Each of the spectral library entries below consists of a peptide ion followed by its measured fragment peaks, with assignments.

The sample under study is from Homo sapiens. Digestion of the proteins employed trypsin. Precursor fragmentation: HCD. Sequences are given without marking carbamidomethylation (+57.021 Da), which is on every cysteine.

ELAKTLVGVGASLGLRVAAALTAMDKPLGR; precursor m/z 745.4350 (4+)
peak(210.02, 82); peak(213.16, 134) [internal LV]; peak(215.14, 572) [a2]; peak(226.12, 89); peak(229.12, 78); peak(230.08, 143)
peak(242.15, 85) [internal VAA]; peak(243.13, 265) [b2]; peak(244.13, 86) [internal DK]; peak(268.16, 88) [internal PLG]; peak(270.18, 98) [internal LVG]; peak(285.69, 241) [y5++]
peak(314.17, 119) [b3]; peak(315.17, 106) [internal VGAS]; peak(408.72, 186) [y7++]; peak(442.27, 907) [y4]; peak(444.24, 200) [y8++]; peak(494.77, 273) [y9++]
peak(507.29, 94); peak(525.31, 160) [b5-H2O]; peak(526.30, 86); peak(543.31, 167) [b5]; peak(570.37, 584) [y5]; peak(573.81, 119)
peak(584.30, 77); peak(616.31, 163); peak(628.33, 126); peak(638.39, 124) [b6-H2O]; peak(647.36, 78); peak(656.41, 128) [b6]
peak(667.14, 129) [y27++++]; peak(667.40, 221) [y6-H2O]; peak(667.64, 183); peak(684.90, 139) [y28++++]; peak(685.15, 180) [y28++++ M+1]; peak(685.40, 634) [y6]
peak(686.39, 327); peak(687.39, 95); peak(690.06, 247) [y21+++]; peak(713.68, 77); peak(723.08, 126) [y22+++]; peak(736.43, 127)
peak(736.66, 107); peak(736.95, 112); peak(737.18, 75); peak(737.46, 126) [b7-H2O]; peak(740.93, 697) [p-H2O++++]; peak(741.18, 1000) [p-NH3++++]
peak(741.43, 793) [p-NH3++++ M+1]; peak(742.09, 662) [y23+++]; peak(755.47, 107) [b7]; peak(775.11, 504) [y24+++]; peak(791.41, 89); peak(812.48, 85) [b8]
peak(812.81, 287) [y25+++]; peak(815.40, 143); peak(816.44, 524) [y7]; peak(834.48, 125); peak(835.49, 108); peak(840.49, 132)
peak(840.82, 93); peak(846.50, 309) [b26+++]; peak(861.99, 74) [y17-NH3++]; peak(870.49, 173) [y17++]; peak(873.45, 99); peak(887.47, 491) [y8]
peak(889.19, 222) [y27+++]; peak(904.04, 143) [b19++]; peak(911.54, 77) [b9]; peak(912.86, 93) [y28+++]; peak(927.04, 77) [y18++]; peak(927.54, 104) [y18++ M+1]
peak(930.55, 91) [b20-H2O++]; peak(933.53, 95); peak(934.53, 134); peak(937.48, 87); peak(939.56, 283) [b20++]; peak(968.57, 79) [b10]
peak(970.55, 238) [y19++]; peak(971.54, 89); peak(988.52, 476) [y9]; peak(996.11, 92) [b21++]; peak(996.61, 122) [b21++ M+1]; peak(1006.06, 90) [y20++]
peak(1034.59, 535) [y21++]; peak(1036.56, 76); peak(1041.54, 103); peak(1047.62, 107); peak(1061.56, 90); peak(1084.12, 137) [y22++]
peak(1101.59, 82) [y10]; peak(1112.63, 651) [y23++]; peak(1123.64, 87); peak(1134.56, 129); peak(1145.61, 95); peak(1146.62, 326)
peak(1162.17, 211) [y24++]; peak(1205.67, 81); peak(1247.62, 76); peak(1262.71, 73)
Chance of being right: 99%